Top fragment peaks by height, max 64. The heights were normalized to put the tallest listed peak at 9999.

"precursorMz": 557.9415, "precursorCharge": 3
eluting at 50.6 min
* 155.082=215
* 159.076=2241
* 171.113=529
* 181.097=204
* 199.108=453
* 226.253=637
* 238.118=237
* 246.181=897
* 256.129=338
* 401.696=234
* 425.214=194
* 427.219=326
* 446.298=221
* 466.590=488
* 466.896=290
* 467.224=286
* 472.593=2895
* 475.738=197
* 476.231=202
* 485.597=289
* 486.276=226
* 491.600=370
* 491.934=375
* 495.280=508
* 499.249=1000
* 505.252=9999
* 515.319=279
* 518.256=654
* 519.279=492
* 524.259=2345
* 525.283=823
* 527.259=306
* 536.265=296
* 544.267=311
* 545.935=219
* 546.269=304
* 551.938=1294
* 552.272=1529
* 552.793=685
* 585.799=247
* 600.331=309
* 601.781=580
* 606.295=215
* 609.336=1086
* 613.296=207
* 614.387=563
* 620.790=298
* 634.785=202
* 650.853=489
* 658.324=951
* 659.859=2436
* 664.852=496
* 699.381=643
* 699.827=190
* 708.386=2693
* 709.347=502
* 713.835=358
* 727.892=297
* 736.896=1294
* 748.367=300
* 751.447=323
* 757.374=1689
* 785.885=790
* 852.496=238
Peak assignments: 246.181 [y2 +VK] | 446.298 [y4 +TV] | 613.296 [y5 +S[+79.9663]] | 425.214 [y7 2+ +HV] | 475.738 [y8 2+ +T] | 544.267 [y9 2+ +H] | 601.781 [y10 2+ +D] | 658.324 [y11 2+ +L] | 757.374 [y13 2+ +PT] | 505.252 [y13 3+] | 785.885 [y14 2+ +G] | 524.259 [y14 3+] | 159.076 [b2 +TG] | 256.129 [b3 +P] | 515.319 [y5-H3PO4] | 614.387 [y6-H3PO4] | 751.447 [y7-H3PO4] | 852.496 [y8-H3PO4] | 467.224 [y8-NH3 2+] | 495.280 [y9-H3PO4 2+] | 552.793 [y10-H3PO4 2+] | 609.336 [y11-H3PO4 2+] | 659.859 [y12-H3PO4 2+] | 708.386 [y13-H3PO4 2+] | 748.367 [y13-H2O 2+] | 736.896 [y14-H3PO4 2+] | 238.118 [b3-H2O] | 525.283 [prec-H3PO4 3+] | 551.938 [prec-H2O 3+] | 155.082 [int. GP] | 171.113 [int. PT-CO] | 181.097 [int. PT-H2O] | 199.108 [int. PT] | 427.219 [int. PTLD] | 552.272 [prec-H2O 3+ 13C]
Suggested sequence: TGPTLDHTHVS[+79.9663]TVVK [95%]
Monoisotopic mass: 1670.8029 Da
Precursor error: -0.1 ppm
Matched intensity: 73%
Cleavages seen: 11 of 14
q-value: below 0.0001
Residues whose order the peaks leave open: H9-V10, T12-V13, V14-K15

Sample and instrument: This one is from Arabidopsis thaliana. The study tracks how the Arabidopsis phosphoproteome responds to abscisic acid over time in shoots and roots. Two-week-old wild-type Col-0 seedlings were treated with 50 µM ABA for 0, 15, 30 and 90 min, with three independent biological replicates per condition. Conditions of this sample: strain: Col-0; genotype: wild type; material: root; treatment: abscisic acid (ABA); dose: 50 µM; time: 0 min; extract: phosphopeptide enrichment (HAMMOC). Proteolysis was carried out with trypsin. The fragmentation method was HCD, and the measurements were made on Q Exactive.